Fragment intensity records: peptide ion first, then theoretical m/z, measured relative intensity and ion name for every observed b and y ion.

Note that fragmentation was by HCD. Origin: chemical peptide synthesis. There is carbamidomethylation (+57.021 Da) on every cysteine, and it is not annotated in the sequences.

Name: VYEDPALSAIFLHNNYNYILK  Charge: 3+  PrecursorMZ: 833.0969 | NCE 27
[
147.11	4.0% y(1)
260.20	10.0% y(2)
263.14	68.0% b(2)
373.28	5.0% y(3)
392.18	11.0% b(3)
507.21	18.0% b(4)
536.34	2.0% y(4)
589.80	3.0% y(9)^2
604.26	1.0% b(5)
646.34	1.0% y(10)^2
650.39	2.0% y(5)
675.30	2.0% b(6)
719.88	5.0% y(11)^2
728.88	4.0% b(13)^2
776.42	3.0% y(12)^2
788.38	3.0% b(7)
811.94	7.0% y(13)^2
855.45	23.0% y(14)^2
912.00	11.0% y(15)^2
924.45	1.0% b(16)^2
927.49	3.0% y(7)
947.51	8.0% y(16)^2
996.04	100.0% y(17)^2
1041.54	9.0% y(8)
1053.55	38.0% y(18)^2
1118.08	65.0% y(19)^2
1119.55	17.0% b(19)^2
1178.60	13.0% y(9)
1199.61	14.0% y(20)^2
1291.68	5.0% y(10)
1438.75	9.0% y(11)
1551.83	3.0% y(12)
1622.87	2.0% y(13)
1709.90	3.0% y(14)
]

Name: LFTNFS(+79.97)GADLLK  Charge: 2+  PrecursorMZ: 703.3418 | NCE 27
[
147.11	37.0% y(1)
260.20	16.0% y(2)
261.16	78.0% b(2)
362.21	19.0% b(3)
373.28	9.0% y(3)
476.25	11.0% b(4)
488.31	15.0% y(4)
522.74	12.0% y(9)^2
573.27	43.0% y(10)^2
616.37	23.0% y(6)
646.80	34.0% y(11)^2
783.36	41.0% y(7)
930.43	26.0% y(8)
1044.48	36.0% y(9)
1145.52	100.0% y(10)
1292.59	9.0% y(11)
]

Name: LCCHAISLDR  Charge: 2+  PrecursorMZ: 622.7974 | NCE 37
[
175.12	74.0% y(1)
274.12	28.0% b(2)
290.15	4.0% y(2)
406.22	20.0% y(7)^2
434.15	4.0% b(3)
486.24	15.0% y(8)^2
490.26	44.0% y(4)
566.26	19.0% y(9)^2
571.21	11.0% b(4)
603.35	49.0% y(5)
642.25	17.0% b(5)
674.38	100.0% y(6)
811.44	58.0% y(7)
971.47	40.0% y(8)
1131.50	8.0% y(9)
]

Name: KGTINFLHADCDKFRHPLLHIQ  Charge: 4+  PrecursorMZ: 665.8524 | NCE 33
[
147.08	100.0% y(1)
186.12	4.0% b(2)
260.16	28.0% y(2)
287.17	1.0% b(3)
360.72	1.0% y(6)^2
397.22	11.0% y(3)
456.26	8.0% b(8)^2
491.78	2.0% b(9)^2
510.30	2.0% y(4)
514.30	6.0% b(5)
521.95	2.0% y(12)^3
549.29	5.0% b(10)^2
644.89	7.0% y(10)^2
647.66	2.0% b(16)^3
661.37	12.0% b(6)
667.35	3.0% y(16)^3
686.82	4.0% b(12)^2
716.37	9.0% y(17)^3
717.70	9.0% b(18)^3
720.44	3.0% y(6)
754.38	4.0% y(18)^3
755.40	16.0% b(19)^3
774.45	9.0% b(7)
782.41	4.0% y(12)^2
792.08	13.0% y(19)^3
801.08	12.0% b(20)^3
824.40	2.0% b(14)^2
825.76	2.0% y(20)^3
838.78	2.0% b(21)^3
839.93	5.0% y(13)^2
844.77	10.0% y(21)^3
875.45	13.0% y(14)^2
943.98	11.0% y(15)^2
1000.52	4.0% y(16)^2
1019.51	2.0% b(17)^2
1132.59	6.0% b(19)^2
]

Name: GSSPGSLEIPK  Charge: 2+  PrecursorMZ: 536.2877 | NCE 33
[
145.06	2.0% b(2)
147.11	5.0% y(1)
244.17	46.0% y(2)
357.25	7.0% y(3)
420.74	100.0% y(8)^2
464.26	12.0% y(9)^2
486.29	4.0% y(4)
599.38	5.0% y(5)
686.41	13.0% y(6)
743.43	24.0% y(7)
840.48	25.0% y(8)
927.51	3.0% y(9)
]

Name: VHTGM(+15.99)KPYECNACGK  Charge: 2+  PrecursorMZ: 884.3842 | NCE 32
[
147.11	4.0% y(1)
204.13	22.0% y(2)
237.13	100.0% b(2)
338.18	35.0% b(3)
364.16	33.0% y(3)
395.20	9.0% b(4)
435.20	16.0% y(4)
542.24	10.0% b(5)
549.24	13.0% y(5)
670.33	14.0% b(6)
709.28	14.0% y(6)
766.32	27.0% y(13)^2
782.82	10.0% b(13)^2
834.85	18.0% y(14)^2
838.32	11.0% y(7)
1098.43	94.0% y(9)
1226.53	14.0% y(10)
1333.57	9.0% b(11)
1404.60	8.0% b(12)
1430.59	8.0% y(12)
1531.63	17.0% y(13)
]